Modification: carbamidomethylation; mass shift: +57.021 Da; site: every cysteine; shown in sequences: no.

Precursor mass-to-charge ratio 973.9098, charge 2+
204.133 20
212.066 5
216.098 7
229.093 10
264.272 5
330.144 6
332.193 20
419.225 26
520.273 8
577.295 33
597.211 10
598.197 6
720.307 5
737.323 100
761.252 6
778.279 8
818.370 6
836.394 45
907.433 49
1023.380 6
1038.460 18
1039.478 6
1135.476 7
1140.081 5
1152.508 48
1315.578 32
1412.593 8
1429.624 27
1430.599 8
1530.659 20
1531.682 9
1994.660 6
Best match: GMNNTNYNMAVCGTSGAGK, 0.99
Formula: C76H123N25O29S3; Calculated mass: 1945.8081 Da; From protein: Protein TraC (traC, P18004); Observed mass: 1945.805 Da; Order taken from the database: G1-N4, G16-A17, G18-K19
Peak assignments:
y8: 737.32
y10: 907.43
y12: 1152.51
y9: 836.39
y7: 577.30
y13: 1315.58
y14: 1429.62
y5: 419.23
y4: 332.19
y2: 204.13
y15: 1530.66
y11: 1038.46
internal NN: 229.09
b7-NH3: 778.28
y6: 520.27
y14-NH3: 1412.59
internal NT: 216.10
y12-NH3: 1135.48
b9-NH3: 1023.38
internal NNT: 330.14
y8-NH3: 720.31

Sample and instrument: The study's record names Escherichia coli and Bacillus subtilis subsp. subtilis 6051-HGW. Experimental condition: strain: K12; material: cells; medium: M9 minimal medium with glucose; treatment: glucose-2-13C labeling; dose: 0% 13C2 glucose (natural abundance). Digestion protease: trypsin. The instrument was Q Exactive Plus, and the fragmentation method was HCD.